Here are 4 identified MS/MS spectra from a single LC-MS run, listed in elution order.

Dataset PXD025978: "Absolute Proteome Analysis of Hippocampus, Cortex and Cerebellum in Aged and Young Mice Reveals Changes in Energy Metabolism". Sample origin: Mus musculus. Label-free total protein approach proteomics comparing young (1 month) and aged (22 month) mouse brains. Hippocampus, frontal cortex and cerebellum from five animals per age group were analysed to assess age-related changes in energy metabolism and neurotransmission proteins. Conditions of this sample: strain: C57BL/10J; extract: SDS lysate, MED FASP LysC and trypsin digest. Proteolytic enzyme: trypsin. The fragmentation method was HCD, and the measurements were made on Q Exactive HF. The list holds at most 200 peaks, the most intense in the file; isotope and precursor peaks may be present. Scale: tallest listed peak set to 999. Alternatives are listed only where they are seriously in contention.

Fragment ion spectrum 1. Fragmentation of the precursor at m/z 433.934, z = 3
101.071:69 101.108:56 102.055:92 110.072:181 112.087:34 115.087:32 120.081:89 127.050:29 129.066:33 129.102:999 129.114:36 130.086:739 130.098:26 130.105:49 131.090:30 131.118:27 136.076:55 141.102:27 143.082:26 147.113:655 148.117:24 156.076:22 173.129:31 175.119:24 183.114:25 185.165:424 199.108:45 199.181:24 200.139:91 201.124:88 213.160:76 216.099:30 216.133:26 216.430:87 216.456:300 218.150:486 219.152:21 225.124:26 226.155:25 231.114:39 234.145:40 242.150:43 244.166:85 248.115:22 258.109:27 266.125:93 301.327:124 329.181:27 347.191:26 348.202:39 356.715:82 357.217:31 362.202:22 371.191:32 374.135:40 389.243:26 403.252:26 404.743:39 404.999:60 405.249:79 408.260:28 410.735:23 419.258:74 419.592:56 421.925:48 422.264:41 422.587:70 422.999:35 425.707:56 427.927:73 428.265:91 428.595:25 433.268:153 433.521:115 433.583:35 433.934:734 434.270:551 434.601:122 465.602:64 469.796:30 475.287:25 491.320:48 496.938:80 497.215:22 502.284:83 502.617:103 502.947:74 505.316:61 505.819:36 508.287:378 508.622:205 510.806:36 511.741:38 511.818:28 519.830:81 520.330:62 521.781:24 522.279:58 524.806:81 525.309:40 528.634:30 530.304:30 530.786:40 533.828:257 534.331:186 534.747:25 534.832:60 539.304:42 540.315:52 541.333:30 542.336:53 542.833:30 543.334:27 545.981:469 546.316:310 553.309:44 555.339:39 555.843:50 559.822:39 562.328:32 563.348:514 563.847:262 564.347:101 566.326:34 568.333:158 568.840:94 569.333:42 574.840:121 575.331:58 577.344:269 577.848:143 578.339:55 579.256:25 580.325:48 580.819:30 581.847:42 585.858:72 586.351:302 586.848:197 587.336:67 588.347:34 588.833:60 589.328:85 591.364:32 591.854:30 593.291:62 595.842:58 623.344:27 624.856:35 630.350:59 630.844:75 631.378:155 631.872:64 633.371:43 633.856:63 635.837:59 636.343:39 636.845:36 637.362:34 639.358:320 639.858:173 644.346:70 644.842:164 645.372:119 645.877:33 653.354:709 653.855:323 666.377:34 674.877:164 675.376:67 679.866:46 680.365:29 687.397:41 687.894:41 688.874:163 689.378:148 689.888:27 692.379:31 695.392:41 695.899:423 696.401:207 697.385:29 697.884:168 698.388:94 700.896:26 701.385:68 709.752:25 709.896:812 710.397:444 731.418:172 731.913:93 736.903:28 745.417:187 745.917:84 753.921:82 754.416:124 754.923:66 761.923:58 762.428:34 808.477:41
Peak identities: y_1 +K 147.113; y_2 +S 234.145; y_4 +AG 362.202; y_5 +L 475.287; y_8²⁺ +ARI 408.260; b_2 +TN 216.099; b_6²⁺ 356.715; b_8²⁺ +IL 469.796; b_9²⁺ +A 505.316; b_10²⁺ +G 533.828; b_11²⁺ +S 577.344; y_1-H2O 129.102; y_1-NH3 130.086; y_2-H2O 216.133; y_11-NH3²⁺ 591.364; b_6-NH3 695.392; b_6-NH3²⁺ 348.202; b_7-NH3 808.477; b_7-NH3²⁺ 404.743; b_11-H2O²⁺ 568.333; precursor-H2O³⁺ 427.927; precursor³⁺ 433.934; imm(K) 101.108; imm(R-NH3) 112.087; imm(R) 129.114; y_1-NH3 M+1 131.090; y_1 M+1 148.117; b_6²⁺ M+1 357.217; precursor-H2O³⁺ M+1 428.265; precursor-H2O³⁺ M+2 428.595; precursor³⁺ M+1 434.270; precursor³⁺ M+2 434.601; b_9²⁺ M+1 505.819; b_10²⁺ M+1 534.331; b_10²⁺ M+2 534.832; b_11-H2O²⁺ M+1 568.840; b_11²⁺ M+1 577.848
Candidate sequences: {"TNRIARILAGSK": "strong, 90%"}
Mods: none | Formula: C55H102N20O16 | Monoisotopic mass: 1298.7783 Da | Neutral mass: 1298.780 Da

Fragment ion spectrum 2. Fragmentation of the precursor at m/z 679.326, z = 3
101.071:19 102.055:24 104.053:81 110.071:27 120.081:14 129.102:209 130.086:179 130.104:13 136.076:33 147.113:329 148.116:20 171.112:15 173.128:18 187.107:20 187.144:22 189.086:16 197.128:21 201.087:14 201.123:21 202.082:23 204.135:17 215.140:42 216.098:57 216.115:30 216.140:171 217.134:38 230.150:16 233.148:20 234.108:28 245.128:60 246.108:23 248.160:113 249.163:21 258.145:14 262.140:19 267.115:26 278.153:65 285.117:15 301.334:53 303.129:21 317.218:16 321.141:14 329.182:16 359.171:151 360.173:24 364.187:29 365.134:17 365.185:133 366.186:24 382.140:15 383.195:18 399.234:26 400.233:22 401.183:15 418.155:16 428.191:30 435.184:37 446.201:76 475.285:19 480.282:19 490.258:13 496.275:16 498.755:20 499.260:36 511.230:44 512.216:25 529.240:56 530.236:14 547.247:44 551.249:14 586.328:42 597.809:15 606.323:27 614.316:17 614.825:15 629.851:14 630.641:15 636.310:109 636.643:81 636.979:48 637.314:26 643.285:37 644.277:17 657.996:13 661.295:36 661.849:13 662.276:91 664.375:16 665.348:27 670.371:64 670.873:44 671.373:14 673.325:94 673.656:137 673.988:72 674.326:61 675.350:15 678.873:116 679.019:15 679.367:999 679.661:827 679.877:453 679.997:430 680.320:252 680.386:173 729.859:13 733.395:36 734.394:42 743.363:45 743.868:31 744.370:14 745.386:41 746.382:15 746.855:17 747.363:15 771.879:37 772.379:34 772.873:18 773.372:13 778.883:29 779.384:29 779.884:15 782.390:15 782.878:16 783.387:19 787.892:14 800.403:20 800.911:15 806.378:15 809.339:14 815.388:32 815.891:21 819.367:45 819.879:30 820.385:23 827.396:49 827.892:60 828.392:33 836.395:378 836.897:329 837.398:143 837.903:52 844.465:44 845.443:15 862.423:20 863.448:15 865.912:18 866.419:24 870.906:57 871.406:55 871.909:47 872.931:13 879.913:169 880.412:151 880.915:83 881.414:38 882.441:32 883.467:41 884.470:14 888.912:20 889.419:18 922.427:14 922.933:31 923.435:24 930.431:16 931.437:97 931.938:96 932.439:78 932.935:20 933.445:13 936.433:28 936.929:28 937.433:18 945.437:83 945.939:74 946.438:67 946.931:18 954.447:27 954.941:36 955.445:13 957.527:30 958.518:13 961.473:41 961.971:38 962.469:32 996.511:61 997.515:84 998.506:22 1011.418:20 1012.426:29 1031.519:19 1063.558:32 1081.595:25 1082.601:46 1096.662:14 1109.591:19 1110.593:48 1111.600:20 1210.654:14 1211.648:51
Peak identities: y_1 +K 147.113; y_2 +M 278.153; y_3 +S 365.185; y_5 +AD 551.249; y_7 +EE 809.339; y_13²⁺ 819.367; y_15³⁺ +IR 636.310; b_3 +EIR 399.234; b_6²⁺ +PFR 400.233; b_9²⁺ +QNW 614.316; b_11²⁺ +EE 743.363; b_12²⁺ +A 778.883; b_13²⁺ +D 836.395; b_14²⁺ +S 879.913; b_15²⁺ +M 945.437; y_1-H2O 129.102; y_1-NH3 130.086; y_6-H2O 662.276; y_14-NH3²⁺ 888.912; b_13-H2O²⁺ 827.396; b_14-H2O²⁺ 870.906; b_15-H2O²⁺ 936.433; a_1 102.055; a_2 215.140; precursor-H2O³⁺ 673.325; precursor-NH3³⁺ 673.656; int EA 201.087; int PF-CO 217.134; int PF 245.128; imm(Q) 101.071; imm(M) 104.053; imm(F) 120.081; y_1-H2O M+1 130.104; y_1 M+1 148.116; y_3 M+1 366.186; y_15³⁺ M+1 636.643; y_15³⁺ M+2 636.979; y_15³⁺ M+3 637.314; precursor-NH3³⁺ M+1 673.988; precursor-NH3³⁺ M+2 674.326; b_11²⁺ M+1 743.868; b_11²⁺ M+2 744.370; b_12²⁺ M+1 779.384; b_12²⁺ M+2 779.884; b_13-H2O²⁺ M+1 827.892; b_13-H2O²⁺ M+2 828.392; b_13²⁺ M+1 836.897; b_13²⁺ M+2 837.398; b_13²⁺ M+3 837.903; b_14-H2O²⁺ M+1 871.406; b_14-H2O²⁺ M+2 871.909; b_14²⁺ M+1 880.412; b_14²⁺ M+2 880.915; b_14²⁺ M+3 881.414; y_14-NH3²⁺ M+1 889.419; b_15-H2O²⁺ M+1 936.929; b_15-H2O²⁺ M+2 937.433; b_15²⁺ M+1 945.939; b_15²⁺ M+2 946.438
Candidate sequences: {"EIRPFRQNWEEADSMK": "strong, 90%"}
Mods: none | Formula: C88H134N26O28S | Monoisotopic mass: 2034.9582 Da | From protein: TNF receptor-associated factor 3 (Traf3, Q60803) | Location: 335-350 | Neutral mass: 2034.956 Da

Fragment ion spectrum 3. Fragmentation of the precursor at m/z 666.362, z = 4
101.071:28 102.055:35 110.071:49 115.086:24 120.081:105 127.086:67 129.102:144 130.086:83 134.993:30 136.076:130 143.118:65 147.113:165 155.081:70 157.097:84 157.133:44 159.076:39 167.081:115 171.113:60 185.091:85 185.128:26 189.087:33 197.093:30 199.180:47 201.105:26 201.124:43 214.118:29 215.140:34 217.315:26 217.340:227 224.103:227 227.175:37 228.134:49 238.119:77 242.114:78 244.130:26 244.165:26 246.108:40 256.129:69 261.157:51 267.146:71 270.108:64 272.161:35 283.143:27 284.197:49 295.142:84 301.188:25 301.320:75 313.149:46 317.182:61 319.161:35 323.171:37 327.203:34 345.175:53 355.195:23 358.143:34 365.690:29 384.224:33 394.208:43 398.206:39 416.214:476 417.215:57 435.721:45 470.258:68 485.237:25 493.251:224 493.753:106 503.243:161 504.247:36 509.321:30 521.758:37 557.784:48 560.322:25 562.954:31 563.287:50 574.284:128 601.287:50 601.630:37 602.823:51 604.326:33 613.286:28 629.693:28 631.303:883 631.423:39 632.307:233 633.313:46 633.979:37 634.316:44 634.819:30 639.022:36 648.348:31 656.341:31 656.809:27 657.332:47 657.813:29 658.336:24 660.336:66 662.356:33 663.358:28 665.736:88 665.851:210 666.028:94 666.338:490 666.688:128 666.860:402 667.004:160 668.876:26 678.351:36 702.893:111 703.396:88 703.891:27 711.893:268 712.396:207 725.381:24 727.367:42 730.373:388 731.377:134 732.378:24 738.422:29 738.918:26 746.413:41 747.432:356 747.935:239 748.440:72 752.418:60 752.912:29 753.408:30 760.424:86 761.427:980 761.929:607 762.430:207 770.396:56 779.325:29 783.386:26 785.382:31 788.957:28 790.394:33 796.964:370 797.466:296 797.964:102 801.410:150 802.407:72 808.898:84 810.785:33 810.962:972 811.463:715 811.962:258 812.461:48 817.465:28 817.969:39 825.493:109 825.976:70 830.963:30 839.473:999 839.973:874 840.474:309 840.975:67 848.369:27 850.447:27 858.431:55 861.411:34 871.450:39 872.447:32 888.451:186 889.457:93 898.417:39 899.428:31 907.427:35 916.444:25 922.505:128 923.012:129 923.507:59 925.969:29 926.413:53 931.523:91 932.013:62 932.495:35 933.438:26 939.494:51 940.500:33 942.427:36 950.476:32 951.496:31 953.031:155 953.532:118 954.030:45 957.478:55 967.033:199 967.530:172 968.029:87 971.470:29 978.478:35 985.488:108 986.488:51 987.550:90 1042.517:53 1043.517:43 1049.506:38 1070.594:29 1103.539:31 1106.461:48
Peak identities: y_1 +K 147.113; y_3 +GD 319.161; y_4 +P 416.214; y_5 +S 503.243; y_6 +A 574.284; y_7 +G 631.303; y_8 +V 730.373; y_8²⁺ 365.690; y_9 +A 801.410; y_11 +PS 985.488; y_11²⁺ 493.251; y_12 +G 1042.517; y_12²⁺ 521.758; y_27³⁺ 850.447; b_2 +LN 228.134; b_7 738.422; b_8 +T 839.473; b_14²⁺ 711.893; b_15²⁺ +V 761.427; b_16²⁺ +V 810.962; b_19²⁺ +GPS 931.523; b_20²⁺ +A 967.033; y_1-H2O 129.102; y_1-NH3 130.086; y_2-H2O 244.130; y_4-H2O 398.206; y_5-H2O 485.237; y_10-H2O²⁺ 435.721; b_14-H2O²⁺ 702.893; b_15-H2O²⁺ 752.418; b_17-NH3²⁺ 830.963; b_19-H2O²⁺ 922.505; int PG-CO 127.086; int AV-CO 143.118; int PG 155.081; int GV 157.097; int GT 159.076; int SP-H2O 167.081; int AV 171.113; int SP 185.091; int SPG-H2O 224.103; int PGT-H2O 238.119; int SPG 242.114; int PGT 256.129; int PGD 270.108; int GPSA 313.149; int PSAV 355.195; y_4 M+1 417.215; y_11²⁺ M+1 493.753; y_5 M+1 504.247; y_7 M+1 632.307; y_7 M+2 633.313; b_14-H2O²⁺ M+1 703.396; b_14²⁺ M+1 712.396; y_8 M+1 731.377; y_8 M+2 732.378; b_15²⁺ M+1 761.929; b_15²⁺ M+2 762.430; y_9 M+1 802.407; b_16²⁺ M+1 811.463; b_16²⁺ M+2 811.962; b_16²⁺ M+3 812.461; b_8 M+1 840.474; b_19-H2O²⁺ M+1 923.012; b_19-H2O²⁺ M+2 923.507; b_20²⁺ M+1 967.530; b_20²⁺ M+2 968.029; y_11 M+1 986.488; y_12 M+1 1043.517
Candidate sequences: {"LNLRSPGTPRGVSSVVGPSAVGASPGDK": "very strong, 99%"}
Mods: none | Formula: C113H192N36O38 | Monoisotopic mass: 2661.4198 Da | From protein: DIS3-like exonuclease 2 (Dis3l2, Q8CI75) | Location: 8-35 | Neutral mass: 2661.419 Da

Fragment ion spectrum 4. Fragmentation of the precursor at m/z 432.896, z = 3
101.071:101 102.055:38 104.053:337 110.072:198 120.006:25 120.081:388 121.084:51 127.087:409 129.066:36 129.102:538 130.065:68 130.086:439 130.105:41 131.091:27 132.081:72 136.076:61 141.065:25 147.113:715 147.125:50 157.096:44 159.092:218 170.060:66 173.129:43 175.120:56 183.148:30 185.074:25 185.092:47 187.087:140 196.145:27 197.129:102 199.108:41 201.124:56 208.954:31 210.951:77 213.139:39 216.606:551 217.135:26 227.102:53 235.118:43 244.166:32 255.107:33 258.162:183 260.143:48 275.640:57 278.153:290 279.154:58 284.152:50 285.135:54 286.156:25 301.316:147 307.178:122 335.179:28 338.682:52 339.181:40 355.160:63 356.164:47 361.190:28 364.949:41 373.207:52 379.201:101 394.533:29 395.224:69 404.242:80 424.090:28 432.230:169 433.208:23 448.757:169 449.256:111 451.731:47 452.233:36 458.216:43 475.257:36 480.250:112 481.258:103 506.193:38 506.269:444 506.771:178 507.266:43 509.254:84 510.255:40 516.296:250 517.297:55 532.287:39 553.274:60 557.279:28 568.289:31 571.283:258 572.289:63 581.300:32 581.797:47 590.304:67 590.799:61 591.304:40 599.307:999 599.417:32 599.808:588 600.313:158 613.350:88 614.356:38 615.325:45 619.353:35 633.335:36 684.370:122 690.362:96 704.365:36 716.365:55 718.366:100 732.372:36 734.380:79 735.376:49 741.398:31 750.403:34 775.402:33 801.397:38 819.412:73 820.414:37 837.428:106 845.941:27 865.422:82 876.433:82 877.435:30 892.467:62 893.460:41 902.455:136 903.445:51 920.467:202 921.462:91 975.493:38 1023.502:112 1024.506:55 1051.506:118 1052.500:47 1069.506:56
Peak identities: y_1 +K 147.113; y_2 +M 278.153; y_3 +T 379.201; y_4 +T 480.250; y_7²⁺ +RFL 448.757; y_8²⁺ +D 506.269; y_9²⁺ +W 599.307; b_2 +VW 286.156; b_4 +DR 557.279; y_1-H2O 129.102; y_1-NH3 130.086; y_2-H2O 260.143; y_3-H2O 361.190; y_9-H2O²⁺ 590.304; a_2 258.162; int WDR 458.216; int DRFL 532.287; imm(M) 104.053; imm(F) 120.081; imm(W) 159.092; imm(F) M+1 121.084; y_1-H2O M+1 130.105; y_1-NH3 M+1 131.091; y_2 M+1 279.154; y_7²⁺ M+1 449.256; y_8²⁺ M+1 506.771; y_9²⁺ M+1 599.808; y_9²⁺ M+2 600.313
Candidate sequences: {"VWDRFLTTMK": "very strong, 99%"}
Mods: none | Formula: C60H93N15O15S | Monoisotopic mass: 1295.6696 Da | From protein: E3 ubiquitin-protein ligase UBR4 (Ubr4, A2AN08) | Location: 782-791 | Neutral mass: 1295.666 Da